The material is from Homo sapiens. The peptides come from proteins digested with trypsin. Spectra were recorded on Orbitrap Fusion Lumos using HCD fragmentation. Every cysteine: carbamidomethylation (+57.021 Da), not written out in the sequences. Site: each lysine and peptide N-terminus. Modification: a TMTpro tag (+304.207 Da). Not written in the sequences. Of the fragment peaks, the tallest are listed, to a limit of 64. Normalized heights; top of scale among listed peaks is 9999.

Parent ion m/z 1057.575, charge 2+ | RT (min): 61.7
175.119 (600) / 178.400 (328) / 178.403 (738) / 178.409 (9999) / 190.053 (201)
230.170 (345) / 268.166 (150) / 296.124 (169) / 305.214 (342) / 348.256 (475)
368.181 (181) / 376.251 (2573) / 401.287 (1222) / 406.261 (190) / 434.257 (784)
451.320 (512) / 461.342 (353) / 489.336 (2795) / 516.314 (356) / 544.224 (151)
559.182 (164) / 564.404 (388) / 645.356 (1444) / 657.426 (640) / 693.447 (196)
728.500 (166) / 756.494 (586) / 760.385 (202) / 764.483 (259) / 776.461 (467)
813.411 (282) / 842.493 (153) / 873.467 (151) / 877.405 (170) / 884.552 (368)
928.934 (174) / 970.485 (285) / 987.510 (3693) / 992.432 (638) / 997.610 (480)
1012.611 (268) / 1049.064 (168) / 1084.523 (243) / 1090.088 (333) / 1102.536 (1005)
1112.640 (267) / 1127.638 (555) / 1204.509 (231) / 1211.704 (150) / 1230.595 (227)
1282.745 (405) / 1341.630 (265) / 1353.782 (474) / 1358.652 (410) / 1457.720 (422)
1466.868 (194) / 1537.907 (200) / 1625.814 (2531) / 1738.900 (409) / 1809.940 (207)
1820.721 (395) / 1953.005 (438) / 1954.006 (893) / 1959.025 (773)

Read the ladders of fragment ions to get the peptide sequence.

Since the precursor at m/z 1057.575 has charge 2+, its neutral mass is 2113.135 Da.

y ions, from the C-terminus, starting at water plus a proton (19.018):
y1 175.119: +156.101 = R
y3 401.287: +226.168 = a gap consistent with L/I + L/I
y4 516.314: +115.027 = D
y5 645.356: +129.042 = E
y6 760.385: +115.029 = D
y7 873.467: +113.082 = L/I
y8 987.510: +114.043 = N
y9 1102.536: +115.026 = a gap consistent with D
y10 1230.595: +128.059 = Q
y11 1358.652: +128.057 = Q
y12 1457.720: +99.068 = V
y14 1625.814: +168.094 = a mass that would fit A + P
y15 1738.900: +113.086 = L/I
Going from the last y ion to the whole peptide (MH+): 375.24 = A with the terminal +304.21

The b-ion series, read from the N-terminus, with a start of 1.007 (one proton):
b1 376.251: +375.244 = A with the terminal +304.21
b2 489.336: +113.085 = L/I
b4 657.426: +168.090 = a mass that would fit A + P
b5 756.494: +99.068 = V
b6 884.552: +128.058 = Q
b7 1012.611: +128.059 = Q
b8 1127.638: +115.027 = a gap consistent with D

Partial sequence: AL{168.090}VQQ{115.027}NLDED{226.168}R. I and L are not distinguished.

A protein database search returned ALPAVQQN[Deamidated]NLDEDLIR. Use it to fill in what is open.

PA weighs 168.090, for the gap of 168.090.
N[Deamidated] weighs 115.027, for the gap of 115.027.
LI weighs 226.168, for the gap of 226.168.
Total: 2113.134 Da calculated, 2113.135 Da from the precursor.

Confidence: almost certain
Fragment ions:
- 175.12: y1
- 401.29: y3
- 516.31: y4
- 645.36: y5
- 760.39: y6
- 873.47: y7
- 987.51: y8
- 1102.54: y9
- 1230.60: y10
- 1358.65: y11
- 1457.72: y12
- 1625.81: y14
- 813.41: y14++
- 1738.90: y15
- 376.25: b1
- 489.34: b2
- 657.43: b4
- 756.49: b5
- 884.55: b6
- 1012.61: b7
- 1127.64: b8
- 970.49: y8-NH3
- 1084.52: y9-H2O
- 1341.63: y11-NH3
- 348.26: a1
- 461.34: a2
- 728.50: a5
- 1049.06: parent-NH3++
- 268.17: int PAV
- 305.21: tag ion